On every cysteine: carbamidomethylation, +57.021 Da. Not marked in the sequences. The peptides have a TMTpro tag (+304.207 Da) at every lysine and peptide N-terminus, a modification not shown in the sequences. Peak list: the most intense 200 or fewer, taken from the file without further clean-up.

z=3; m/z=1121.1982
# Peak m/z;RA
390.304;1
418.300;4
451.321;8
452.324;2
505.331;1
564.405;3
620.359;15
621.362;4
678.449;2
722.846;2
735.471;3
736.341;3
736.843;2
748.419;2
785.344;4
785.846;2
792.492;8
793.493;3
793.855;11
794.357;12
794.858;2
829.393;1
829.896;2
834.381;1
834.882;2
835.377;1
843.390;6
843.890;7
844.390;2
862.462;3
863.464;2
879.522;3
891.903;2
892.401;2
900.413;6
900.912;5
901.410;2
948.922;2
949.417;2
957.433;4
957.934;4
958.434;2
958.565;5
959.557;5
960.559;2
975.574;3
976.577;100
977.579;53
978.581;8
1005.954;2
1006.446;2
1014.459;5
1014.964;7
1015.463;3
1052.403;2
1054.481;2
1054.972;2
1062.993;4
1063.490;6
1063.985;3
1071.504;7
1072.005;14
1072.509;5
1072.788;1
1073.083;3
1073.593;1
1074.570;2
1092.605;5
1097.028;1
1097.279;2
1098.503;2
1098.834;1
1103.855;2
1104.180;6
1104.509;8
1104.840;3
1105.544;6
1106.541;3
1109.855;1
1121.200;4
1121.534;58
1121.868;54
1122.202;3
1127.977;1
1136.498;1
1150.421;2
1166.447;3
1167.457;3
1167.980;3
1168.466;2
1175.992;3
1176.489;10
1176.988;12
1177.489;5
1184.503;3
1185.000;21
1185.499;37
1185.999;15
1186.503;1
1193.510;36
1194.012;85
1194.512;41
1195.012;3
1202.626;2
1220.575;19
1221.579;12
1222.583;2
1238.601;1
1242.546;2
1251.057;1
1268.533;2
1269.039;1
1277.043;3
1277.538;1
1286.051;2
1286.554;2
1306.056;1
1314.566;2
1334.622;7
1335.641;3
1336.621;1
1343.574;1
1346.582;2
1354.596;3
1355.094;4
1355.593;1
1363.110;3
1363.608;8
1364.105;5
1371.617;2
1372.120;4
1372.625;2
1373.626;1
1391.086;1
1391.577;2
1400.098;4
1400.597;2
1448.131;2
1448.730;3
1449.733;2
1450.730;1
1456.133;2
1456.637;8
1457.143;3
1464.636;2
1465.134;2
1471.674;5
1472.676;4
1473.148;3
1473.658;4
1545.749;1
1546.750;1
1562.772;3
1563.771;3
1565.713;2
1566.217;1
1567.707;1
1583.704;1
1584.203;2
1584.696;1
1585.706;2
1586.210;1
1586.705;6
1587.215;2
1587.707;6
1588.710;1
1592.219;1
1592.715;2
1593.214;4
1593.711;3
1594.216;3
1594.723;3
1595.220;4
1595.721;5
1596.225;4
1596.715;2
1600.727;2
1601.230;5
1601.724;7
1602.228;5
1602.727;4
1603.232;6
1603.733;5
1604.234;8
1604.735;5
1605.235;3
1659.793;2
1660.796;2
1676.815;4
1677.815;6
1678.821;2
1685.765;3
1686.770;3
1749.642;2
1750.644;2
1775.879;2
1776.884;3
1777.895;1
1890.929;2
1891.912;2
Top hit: LSDQNNEDNHDVNNNNEDPSGGNLK
ID confidence: 99%
Modifications: only the fixed ones
Theoretical neutral mass: 3360.5700 Da
Error: +0.8 ppm
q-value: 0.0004
Protein match: Uncharacterized protein (PF3D7_1369500, A0A5K1K8X7)
Location: 277-301
Protein's organism: Plasmodium falciparum
Residues whose order the peaks leave open: N6-E7, N16-D18
Peak identities:
390.304 → a1+
418.300 → b1+
451.321 → y1+
452.324 → y1+ iso1
505.331 → b2+
564.405 → y2+
620.359 → b3+
621.362 → b3+ iso1
678.449 → y3+
735.471 → y4+
736.341 → b10++
736.843 → b10++ iso1
748.419 → b4+
785.344 → b11-NH3++
785.846 → b11-NH3++ iso1
792.492 → y5+
793.493 → y5+ iso1
793.855 → b11++
794.357 → b11++ iso1
794.858 → b11++ iso2
834.381 → b12-H2O++
834.882 → b12-NH3++
835.377 → b12-NH3++ iso1
843.390 → b12++
843.890 → b12++ iso1
844.390 → b12++ iso2
862.462 → b5+
863.464 → b5+ iso1
879.522 → y6+
891.903 → b13-NH3++
892.401 → b13-NH3++ iso1
900.413 → b13++
900.912 → b13++ iso1
901.410 → b13++ iso2
948.922 → b14-NH3++
949.417 → b14-NH3++ iso1
957.433 → b14++
957.934 → b14++ iso1
958.434 → b14++ iso2
958.565 → y7-H2O+
959.557 → y7-NH3+
960.559 → y7-NH3+ iso1
976.577 → y7+
977.579 → y7+ iso1
978.581 → y7+ iso2
1014.459 → b15++
1014.964 → b15++ iso1
1015.463 → b15++ iso2
1062.993 → y17-NH3++
1063.490 → y17-NH3++ iso1
1063.985 → y17-NH3++ iso2
1071.504 → y17++
1072.005 → y17++ iso1
1072.509 → y17++ iso2
1074.570 → y8-NH3+
1105.544 → b7+
1106.541 → b7+ iso1
1121.200 → precursor+++
1184.503 → b18-H2O++
1185.000 → b18-NH3++
1185.499 → b18-NH3++ iso1
1185.999 → b18-NH3++ iso2
1186.503 → b18-NH3++ iso3
1193.510 → b18++
1194.012 → b18++ iso1
1194.512 → b18++ iso2
1195.012 → b18++ iso3
1202.626 → y9-H2O+
1220.575 → b8+
1221.579 → b8+ iso1
1222.583 → b8+ iso2
1277.043 → b20-NH3++
1277.538 → b20-NH3++ iso1
1334.622 → b9+
1363.110 → y22-NH3++
1363.608 → y22-NH3++ iso1
1364.105 → y22-NH3++ iso2
1371.617 → y22++
1372.120 → y22++ iso1
1372.625 → y22++ iso2
1391.086 → b23-NH3++
1391.577 → b23-NH3++ iso1
1448.730 → y11+
1449.733 → y11+ iso1
1450.730 → y11+ iso2
1456.133 → b24++
1471.674 → b10+
1472.676 → b10+ iso1
1545.749 → y12-NH3+
1546.750 → y12-NH3+ iso1
1562.772 → y12+
1563.771 → y12+ iso1
1586.705 → b11+
1587.707 → b11+ iso1
1588.710 → b11+ iso2
1659.793 → y13-NH3+
1660.796 → y13-NH3+ iso1
1676.815 → y13+
1677.815 → y13+ iso1
1678.821 → y13+ iso2
1685.765 → b12+
1686.770 → b12+ iso1
1775.879 → y14+
1776.884 → y14+ iso1
1777.895 → y14+ iso2
1890.929 → y15+

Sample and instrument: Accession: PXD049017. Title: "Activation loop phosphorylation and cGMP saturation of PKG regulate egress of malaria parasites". The sample comes from Plasmodium falciparum 3D7. Saponin-lysed schizonts, urea extraction, LysC/trypsin digestion, TMTpro 18-plex labelling, SMOAC (TiO2 and Fe-NTA) phosphopeptide enrichment, high-pH reversed-phase fractionation; nanoLC on 50 cm EASY-Spray column, Orbitrap DDA with HCD MS2 and SPS MS3. The sample: strain: 3D7; material: schizonts; treatment: compound 2 for 2 h then washout for 15 min; extract: phosphopeptides (SMOAC TiO2 and Fe-NTA), high pH reversed-phase fraction; tmt mix: PKG-GFP control, pkg T695A and pkg T695E lines (rapamycin treated), 3 biological x 2 technical replicates; fraction: 4. For digestion, trypsin was used. Run on Orbitrap Eclipse, fragmented with CID.